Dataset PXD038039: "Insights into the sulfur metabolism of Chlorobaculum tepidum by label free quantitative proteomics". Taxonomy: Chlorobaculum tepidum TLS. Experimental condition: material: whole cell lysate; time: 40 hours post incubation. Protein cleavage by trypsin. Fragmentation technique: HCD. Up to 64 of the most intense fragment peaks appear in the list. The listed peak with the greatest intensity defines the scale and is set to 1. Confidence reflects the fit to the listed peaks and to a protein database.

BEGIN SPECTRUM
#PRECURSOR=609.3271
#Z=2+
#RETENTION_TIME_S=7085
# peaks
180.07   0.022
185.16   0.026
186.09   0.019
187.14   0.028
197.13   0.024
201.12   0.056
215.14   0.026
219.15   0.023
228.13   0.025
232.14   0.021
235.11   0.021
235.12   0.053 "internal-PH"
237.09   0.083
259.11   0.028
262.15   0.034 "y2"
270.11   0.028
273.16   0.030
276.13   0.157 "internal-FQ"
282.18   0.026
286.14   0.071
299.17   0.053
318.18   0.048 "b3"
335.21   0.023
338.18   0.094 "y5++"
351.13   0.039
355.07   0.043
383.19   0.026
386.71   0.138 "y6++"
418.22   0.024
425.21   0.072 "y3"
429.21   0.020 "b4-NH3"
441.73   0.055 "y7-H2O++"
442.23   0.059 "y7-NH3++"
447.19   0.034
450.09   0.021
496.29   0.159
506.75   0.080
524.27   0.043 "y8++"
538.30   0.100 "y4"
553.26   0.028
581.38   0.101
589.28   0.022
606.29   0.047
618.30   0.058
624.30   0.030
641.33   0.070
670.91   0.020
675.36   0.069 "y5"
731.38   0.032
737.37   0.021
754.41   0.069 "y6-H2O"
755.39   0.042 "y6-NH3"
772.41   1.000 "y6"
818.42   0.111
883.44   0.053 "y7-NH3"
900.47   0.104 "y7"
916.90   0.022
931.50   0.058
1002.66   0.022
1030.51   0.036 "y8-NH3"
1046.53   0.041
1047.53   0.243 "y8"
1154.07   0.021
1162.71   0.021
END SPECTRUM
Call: AVFQPHLYSR
Assignment confidence: 99%
PTMs: none; Molecular formula: C57H84N16O14; Precursor error: +3.6 ppm; Matched intensity: 58%; Cleavages seen: 7 of 9; Source protein: UDP-N-acetylmuramate--L-alanine ligase (murC, Q8KGD5); Protein positions: 359-368; Taxon: Chlorobaculum tepidum